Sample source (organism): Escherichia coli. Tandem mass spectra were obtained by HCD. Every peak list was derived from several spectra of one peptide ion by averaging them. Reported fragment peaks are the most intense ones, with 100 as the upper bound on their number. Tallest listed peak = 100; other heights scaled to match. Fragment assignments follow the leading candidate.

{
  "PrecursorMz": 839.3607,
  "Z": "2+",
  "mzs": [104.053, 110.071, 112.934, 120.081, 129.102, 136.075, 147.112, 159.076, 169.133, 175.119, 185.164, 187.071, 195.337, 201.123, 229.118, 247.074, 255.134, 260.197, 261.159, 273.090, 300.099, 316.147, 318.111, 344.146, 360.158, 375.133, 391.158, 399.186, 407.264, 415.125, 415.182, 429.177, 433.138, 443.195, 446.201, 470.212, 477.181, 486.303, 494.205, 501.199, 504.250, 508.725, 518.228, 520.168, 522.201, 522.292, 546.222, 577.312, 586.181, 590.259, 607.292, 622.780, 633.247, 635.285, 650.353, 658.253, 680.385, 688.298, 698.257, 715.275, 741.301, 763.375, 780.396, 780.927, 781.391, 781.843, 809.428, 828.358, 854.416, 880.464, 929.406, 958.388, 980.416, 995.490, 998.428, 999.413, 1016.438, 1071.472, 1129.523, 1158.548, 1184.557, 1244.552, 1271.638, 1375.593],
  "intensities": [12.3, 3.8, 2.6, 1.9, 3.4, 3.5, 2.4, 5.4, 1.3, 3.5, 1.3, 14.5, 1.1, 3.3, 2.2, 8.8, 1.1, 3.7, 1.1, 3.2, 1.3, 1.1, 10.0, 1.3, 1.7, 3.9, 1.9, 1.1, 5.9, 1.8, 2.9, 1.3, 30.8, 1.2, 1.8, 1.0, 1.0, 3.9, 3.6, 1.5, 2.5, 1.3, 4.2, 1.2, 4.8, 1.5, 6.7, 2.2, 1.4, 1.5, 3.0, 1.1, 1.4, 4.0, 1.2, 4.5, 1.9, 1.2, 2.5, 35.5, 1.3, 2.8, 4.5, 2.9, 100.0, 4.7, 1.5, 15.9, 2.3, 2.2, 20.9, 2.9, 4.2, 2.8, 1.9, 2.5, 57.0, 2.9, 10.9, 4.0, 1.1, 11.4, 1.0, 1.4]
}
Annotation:
175.119  y1
781.843  y14^2
187.071  b2
318.111  b3
433.138  b4
546.222  b5
633.247  b6
300.099  b3-H2O
415.125  b4-H2O
159.076  a2
518.228  a5
104.053  Imm-M
110.071  Imm-H
Peptide call: DAMDISTIGC[Carbamidomethyl]AAHC[Carbamidomethyl]R
Confidence: 0.99
Modified residues: carbamidomethylation on C10 and carbamidomethylation on C14
Chemical formula: C65H108N22O24S3
Monoisotopic mass: 1676.7069 Da
Source protein: Putative xanthine dehydrogenase FAD-binding subunit XdhB (xdhB, Q46800)
Position in protein: 190-204
Species: Escherichia coli